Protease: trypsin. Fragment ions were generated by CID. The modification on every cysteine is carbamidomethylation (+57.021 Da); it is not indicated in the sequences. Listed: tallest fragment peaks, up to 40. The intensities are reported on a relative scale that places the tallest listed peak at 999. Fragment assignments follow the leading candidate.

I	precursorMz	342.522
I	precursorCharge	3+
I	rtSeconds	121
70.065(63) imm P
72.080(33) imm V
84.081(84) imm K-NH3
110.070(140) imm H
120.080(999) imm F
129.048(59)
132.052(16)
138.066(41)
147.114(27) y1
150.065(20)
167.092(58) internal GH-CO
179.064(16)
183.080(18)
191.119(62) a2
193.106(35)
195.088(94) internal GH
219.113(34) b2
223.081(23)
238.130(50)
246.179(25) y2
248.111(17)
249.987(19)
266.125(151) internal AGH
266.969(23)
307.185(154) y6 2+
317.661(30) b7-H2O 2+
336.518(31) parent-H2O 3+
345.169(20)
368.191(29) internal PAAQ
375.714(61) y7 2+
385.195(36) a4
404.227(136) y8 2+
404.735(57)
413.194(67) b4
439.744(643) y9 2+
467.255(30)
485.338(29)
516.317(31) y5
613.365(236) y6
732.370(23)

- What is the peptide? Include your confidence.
  FAGHPAAQVK [0.99]

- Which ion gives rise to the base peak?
  The peak at m/z 120.080 is the ion imm F, which here means the immonium ion of phenylalanine.

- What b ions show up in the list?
  b2 and b4.

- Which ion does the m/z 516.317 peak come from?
  The signal at m/z 516.317 corresponds to y5, namely the last 5 residues (AAQVK), charge 1+.

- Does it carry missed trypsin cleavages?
  No site was missed.